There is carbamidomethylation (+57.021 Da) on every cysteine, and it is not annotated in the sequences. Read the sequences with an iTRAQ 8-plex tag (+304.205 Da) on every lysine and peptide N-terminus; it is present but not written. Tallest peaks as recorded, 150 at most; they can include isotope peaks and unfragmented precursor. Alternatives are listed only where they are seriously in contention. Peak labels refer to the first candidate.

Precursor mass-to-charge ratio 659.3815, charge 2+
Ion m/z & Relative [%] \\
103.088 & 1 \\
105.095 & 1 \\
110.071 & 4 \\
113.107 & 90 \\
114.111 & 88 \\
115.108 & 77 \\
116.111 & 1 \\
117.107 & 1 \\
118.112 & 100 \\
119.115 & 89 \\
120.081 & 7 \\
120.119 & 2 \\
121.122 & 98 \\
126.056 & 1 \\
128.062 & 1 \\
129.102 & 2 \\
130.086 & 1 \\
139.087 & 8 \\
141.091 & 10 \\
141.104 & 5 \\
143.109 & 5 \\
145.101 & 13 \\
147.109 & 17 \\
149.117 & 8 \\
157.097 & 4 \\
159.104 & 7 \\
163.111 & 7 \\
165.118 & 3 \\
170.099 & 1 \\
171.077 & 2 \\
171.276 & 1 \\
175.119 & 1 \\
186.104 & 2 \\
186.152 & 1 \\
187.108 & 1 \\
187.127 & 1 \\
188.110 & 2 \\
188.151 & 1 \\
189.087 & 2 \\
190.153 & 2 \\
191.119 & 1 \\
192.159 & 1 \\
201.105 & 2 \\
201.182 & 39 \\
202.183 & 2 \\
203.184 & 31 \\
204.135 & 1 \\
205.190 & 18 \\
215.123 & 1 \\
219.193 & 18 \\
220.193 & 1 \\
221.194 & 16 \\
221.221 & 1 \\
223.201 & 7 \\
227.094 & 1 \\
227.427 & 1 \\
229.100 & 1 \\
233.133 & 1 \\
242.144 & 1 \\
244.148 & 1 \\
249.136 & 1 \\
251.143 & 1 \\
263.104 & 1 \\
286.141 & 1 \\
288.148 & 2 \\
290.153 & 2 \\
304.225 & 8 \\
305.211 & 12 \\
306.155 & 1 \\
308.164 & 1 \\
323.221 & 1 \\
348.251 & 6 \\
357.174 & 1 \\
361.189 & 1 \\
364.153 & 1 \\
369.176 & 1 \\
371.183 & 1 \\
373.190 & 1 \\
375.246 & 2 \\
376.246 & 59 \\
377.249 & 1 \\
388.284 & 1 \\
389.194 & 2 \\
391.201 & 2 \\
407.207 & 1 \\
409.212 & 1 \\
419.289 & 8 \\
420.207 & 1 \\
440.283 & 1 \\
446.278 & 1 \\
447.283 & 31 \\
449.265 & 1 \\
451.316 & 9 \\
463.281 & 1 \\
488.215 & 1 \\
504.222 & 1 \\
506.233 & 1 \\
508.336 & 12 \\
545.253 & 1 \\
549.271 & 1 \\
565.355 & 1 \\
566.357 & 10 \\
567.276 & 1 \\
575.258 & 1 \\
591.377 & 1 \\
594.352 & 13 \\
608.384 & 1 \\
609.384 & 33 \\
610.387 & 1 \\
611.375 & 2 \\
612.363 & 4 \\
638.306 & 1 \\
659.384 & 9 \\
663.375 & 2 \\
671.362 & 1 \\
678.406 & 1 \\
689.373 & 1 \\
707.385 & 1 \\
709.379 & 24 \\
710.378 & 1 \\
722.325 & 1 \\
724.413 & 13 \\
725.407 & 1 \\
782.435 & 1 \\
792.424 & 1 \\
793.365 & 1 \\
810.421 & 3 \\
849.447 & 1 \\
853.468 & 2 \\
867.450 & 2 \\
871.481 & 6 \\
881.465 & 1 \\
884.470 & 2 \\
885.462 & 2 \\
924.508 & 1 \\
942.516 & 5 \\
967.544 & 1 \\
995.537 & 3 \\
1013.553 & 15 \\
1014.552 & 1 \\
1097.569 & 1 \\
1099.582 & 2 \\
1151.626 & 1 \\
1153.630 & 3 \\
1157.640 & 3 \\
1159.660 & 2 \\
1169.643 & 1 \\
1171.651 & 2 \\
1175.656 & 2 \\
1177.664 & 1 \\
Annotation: {"451.316": "y1 +K", "508.336": "y2 +G", "609.384": "y3 +T", "724.413": "y4 +N[+0.9840]", "871.481": "y5 +F", "942.516": "y6 +A", "376.246": "b1 +A", "447.283": "b2 +A", "594.352": "b3 +F", "709.379": "b4 +N[+0.9840]", "810.421": "b5 +T", "867.450": "b6 +G", "591.377": "y3-H2O", "707.385": "y4-NH3", "853.468": "y5-H2O", "924.508": "y6-H2O", "348.251": "a1", "419.289": "a2", "566.357": "a3", "782.435": "a5", "659.384": "prec++", "305.211": "intact tag", "113.107": "reporter", "114.111": "reporter", "115.108": "reporter", "116.111": "reporter", "117.107": "reporter", "118.112": "reporter", "119.115": "reporter", "120.119": "reporter", "121.122": "reporter", "377.249": "b1 iso1", "610.387": "y3 iso1", "710.378": "b4 iso1"}
Peptide call: AAFN[+0.9840]TGK
Match probability: 0.99
Elemental formula: C45[13C]14H96N14[15N]2O17
Error: -4.9 ppm
Intensity explained: 68%
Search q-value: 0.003

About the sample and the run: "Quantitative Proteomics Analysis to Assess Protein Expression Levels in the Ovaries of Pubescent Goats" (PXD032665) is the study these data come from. The sample was prepared from Capra hircus. Sample conditions: strain: Anhui white goat; material: ovary; itraq mix: prepubertal and pubertal ovaries. Digestion was done with trypsin. Spectra from Q Exactive HF.